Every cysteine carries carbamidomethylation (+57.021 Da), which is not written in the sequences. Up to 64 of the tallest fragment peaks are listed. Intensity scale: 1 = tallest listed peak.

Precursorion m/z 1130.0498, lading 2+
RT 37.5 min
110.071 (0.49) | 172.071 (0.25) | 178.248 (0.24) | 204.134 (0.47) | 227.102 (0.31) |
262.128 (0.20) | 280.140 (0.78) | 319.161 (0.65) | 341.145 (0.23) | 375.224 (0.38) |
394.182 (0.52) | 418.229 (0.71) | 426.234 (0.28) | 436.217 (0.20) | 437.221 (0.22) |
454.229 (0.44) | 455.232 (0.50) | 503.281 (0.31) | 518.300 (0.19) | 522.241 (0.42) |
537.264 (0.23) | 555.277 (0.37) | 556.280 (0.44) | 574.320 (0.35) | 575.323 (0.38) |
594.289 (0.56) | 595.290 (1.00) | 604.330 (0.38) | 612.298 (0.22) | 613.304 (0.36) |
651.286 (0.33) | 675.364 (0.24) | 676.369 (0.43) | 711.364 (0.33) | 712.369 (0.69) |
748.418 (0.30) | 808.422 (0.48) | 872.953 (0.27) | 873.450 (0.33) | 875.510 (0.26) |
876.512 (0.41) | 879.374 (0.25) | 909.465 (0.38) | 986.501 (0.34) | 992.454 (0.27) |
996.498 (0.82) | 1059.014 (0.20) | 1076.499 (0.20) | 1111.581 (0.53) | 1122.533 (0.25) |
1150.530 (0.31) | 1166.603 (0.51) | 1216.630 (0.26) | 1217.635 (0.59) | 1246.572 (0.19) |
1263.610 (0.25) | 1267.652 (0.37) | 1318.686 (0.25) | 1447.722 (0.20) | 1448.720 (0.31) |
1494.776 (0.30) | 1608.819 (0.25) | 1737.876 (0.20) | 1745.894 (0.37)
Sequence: AAHNQENGGLTGISTGFTQLDK (confidence 99%)
Modified residues: none
Monoisotopic mass: 2258.0927 Da
Mass error: -3.4 ppm
Backbone bonds with an ion: 16 of 21
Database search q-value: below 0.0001
Order not shown by the fragments: G16-F17, L20-K22
Peaks accounted for: 996.498 -> y9; 280.140 -> b3; 394.182 -> b4; 1166.603 -> y11; 110.071 -> imm. H; 808.422 -> y7; 522.241 -> b5; 909.465 -> y8; 604.330 -> y5; 375.224 -> y3; 1267.652 -> y12; 651.286 -> b6; 1150.530 -> b12; 503.281 -> y4; 1494.776 -> y15; 992.454 -> b10; 879.374 -> b9; 1263.610 -> b13; 1122.533 -> a12; 1608.819 -> y16; 262.128 -> b3-H2O; 1059.014 -> y20++; 1737.876 -> y17; 1246.572 -> b13-NH3

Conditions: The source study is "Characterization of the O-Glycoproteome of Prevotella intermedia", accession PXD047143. Sample species: Prevotella intermedia ATCC 25611 = DSM 20706. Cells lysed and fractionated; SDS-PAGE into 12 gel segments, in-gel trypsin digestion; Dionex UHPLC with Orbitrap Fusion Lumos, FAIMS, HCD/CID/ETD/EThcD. The proteins underwent trypsin digestion. The data come from Orbitrap Fusion Lumos.